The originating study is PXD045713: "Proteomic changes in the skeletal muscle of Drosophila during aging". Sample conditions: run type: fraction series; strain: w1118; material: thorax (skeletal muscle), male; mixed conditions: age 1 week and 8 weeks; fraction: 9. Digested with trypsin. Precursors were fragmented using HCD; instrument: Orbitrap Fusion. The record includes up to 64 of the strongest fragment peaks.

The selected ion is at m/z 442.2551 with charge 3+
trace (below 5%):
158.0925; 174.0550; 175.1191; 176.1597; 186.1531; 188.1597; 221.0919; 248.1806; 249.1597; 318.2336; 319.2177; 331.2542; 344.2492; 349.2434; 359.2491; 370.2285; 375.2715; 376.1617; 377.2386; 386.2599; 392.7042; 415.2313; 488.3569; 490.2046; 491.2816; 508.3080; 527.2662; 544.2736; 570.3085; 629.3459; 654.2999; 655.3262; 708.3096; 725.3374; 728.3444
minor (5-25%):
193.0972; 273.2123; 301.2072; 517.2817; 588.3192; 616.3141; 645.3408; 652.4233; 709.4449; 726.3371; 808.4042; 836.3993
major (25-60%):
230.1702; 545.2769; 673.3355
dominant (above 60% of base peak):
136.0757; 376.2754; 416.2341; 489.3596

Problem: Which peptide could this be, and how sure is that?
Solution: [TMT6plex]-ADEAGYLK[TMT6plex], high, 99%

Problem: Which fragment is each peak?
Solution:
  136.0757 imm. Y
  193.0972 int. GY-CO
  221.0919 int. GY
  230.1702 tag ion
  273.2123 a1
  301.2072 b1
  359.2491 y1-NH3
  376.2754 y1
  416.2341 b2
  489.3596 y2
  517.2817 a3
  527.2662 b3-H2O
  545.2769 b3
  588.3192 a4
  616.3141 b4
  645.3408 a5
  652.4233 y3
  655.3262 b5-H2O
  673.3355 b5
  709.4449 y4
  808.4042 a6
  836.3993 b6

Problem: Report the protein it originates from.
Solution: IP05065p (Q29QJ2), residues 83 to 90; number of other genes with the same peptide: 1.

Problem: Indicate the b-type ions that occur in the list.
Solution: b1, b2, b3, b4, b5 and b6.